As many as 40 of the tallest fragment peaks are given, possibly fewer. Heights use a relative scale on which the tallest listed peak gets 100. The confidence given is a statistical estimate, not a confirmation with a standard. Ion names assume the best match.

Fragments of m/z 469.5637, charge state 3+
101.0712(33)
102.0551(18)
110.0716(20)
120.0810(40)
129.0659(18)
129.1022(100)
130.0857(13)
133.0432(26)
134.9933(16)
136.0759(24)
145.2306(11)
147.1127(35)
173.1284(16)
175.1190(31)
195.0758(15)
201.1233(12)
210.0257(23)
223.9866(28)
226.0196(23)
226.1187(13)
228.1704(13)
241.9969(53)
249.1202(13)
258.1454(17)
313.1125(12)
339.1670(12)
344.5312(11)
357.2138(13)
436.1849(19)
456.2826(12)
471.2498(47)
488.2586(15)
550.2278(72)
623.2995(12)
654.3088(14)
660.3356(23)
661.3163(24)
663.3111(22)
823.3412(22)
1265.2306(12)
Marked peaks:
y1 +K: 147.1127
y3 +C(+57.02)E: 436.1849
y4 +N: 550.2278
y5 +I: 663.3111
y6 +C(+57.02): 823.3412
y10²⁺: 654.3088
b2 +VK: 228.1704
b3 +E: 357.2138
b4 +V: 456.2826
y1-H2O: 129.1022
y1-NH3: 130.0857
y2-H2O: 258.1454
imm Q: 101.0712
imm E: 102.0551
imm C(cam): 133.0432
Proposed sequence: VKEVQC(+57.02)INC(+57.02)EK
Match confidence: firm, 99%
Mods: carbamidomethylation on C6 and carbamidomethylation on C9; Chemical formula: C57H99N17O20S2; Neutral mass: 1405.669 Da; Residues whose order the peaks leave open: C9-E10

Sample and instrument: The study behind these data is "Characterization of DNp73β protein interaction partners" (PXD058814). The sample derives from Homo sapiens. Conditions of this sample: strain: Saos-2; material: cells; genotype: adenoviral overexpression of DNp73beta; extract: co-immunoprecipitate. The proteins were cleaved with trypsin. Which instrument and fragmentation? Q Exactive HF and HCD.